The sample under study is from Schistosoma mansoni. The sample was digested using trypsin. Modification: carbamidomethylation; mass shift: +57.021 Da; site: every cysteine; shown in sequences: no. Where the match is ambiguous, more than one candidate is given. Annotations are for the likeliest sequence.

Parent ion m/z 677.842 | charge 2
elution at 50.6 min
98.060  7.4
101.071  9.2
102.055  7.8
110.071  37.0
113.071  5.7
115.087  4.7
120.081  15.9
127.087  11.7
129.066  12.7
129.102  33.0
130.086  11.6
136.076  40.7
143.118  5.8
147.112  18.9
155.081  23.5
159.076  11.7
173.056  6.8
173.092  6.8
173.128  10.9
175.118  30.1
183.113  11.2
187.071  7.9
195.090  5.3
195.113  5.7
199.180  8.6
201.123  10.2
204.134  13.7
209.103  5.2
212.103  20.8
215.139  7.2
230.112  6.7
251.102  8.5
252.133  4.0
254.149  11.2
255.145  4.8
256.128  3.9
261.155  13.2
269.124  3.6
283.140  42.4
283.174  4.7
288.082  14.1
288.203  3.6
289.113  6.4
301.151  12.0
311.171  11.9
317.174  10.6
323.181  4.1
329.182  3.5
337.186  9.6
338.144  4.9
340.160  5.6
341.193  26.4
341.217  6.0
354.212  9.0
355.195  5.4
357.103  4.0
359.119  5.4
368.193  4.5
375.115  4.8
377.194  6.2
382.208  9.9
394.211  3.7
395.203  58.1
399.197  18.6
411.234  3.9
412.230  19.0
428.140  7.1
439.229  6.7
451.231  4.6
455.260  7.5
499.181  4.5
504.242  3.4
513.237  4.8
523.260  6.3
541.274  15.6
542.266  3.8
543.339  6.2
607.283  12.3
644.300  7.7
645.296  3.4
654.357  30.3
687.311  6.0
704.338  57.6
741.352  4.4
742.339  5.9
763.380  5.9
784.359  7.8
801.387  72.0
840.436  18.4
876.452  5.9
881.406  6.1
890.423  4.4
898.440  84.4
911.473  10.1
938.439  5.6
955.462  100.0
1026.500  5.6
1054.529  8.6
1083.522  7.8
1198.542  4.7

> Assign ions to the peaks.
175.12 → y1 +R
395.20 → y3 +YG
607.28 → y5 +PD
704.34 → y6 +P
801.39 → y7 +P
898.44 → y8 +P
955.46 → y9 +G
1054.53 → y10 +V
129.07 → b2 +AG
301.15 → b4 +AT
377.19 → y3-H2O
687.31 → y6-NH3
784.36 → y7-NH3
881.41 → y8-NH3
938.44 → y9-NH3
283.14 → b4-H2O
382.21 → b5-H2O
439.23 → b6-H2O
101.07 → a2
127.09 → int(GP-CO)
155.08 → int(GP)
173.09 → int(AT)
173.13 → int(TV-CO)
183.11 → int(TV-H2O)
195.11 → int(PP)
201.12 → int(TV)
212.10 → int(GAT-H2O)
230.11 → int(GAT)
252.13 → int(GPP)
254.15 → int(VGP)
329.18 → int(GATV)
355.20 → int(TVGP)
504.24 → int(PPPPD)
136.08 → imm. Y

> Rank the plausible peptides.
  AGATVGPPPPDYGR - high

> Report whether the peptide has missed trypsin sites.
No, none.

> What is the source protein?
Putative proteasome inhibitor (G4VGG1), residues 212 to 225.

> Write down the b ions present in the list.
b2 and b4.

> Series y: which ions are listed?
y1, y3, y5, y6, y7, y8, y9 and y10.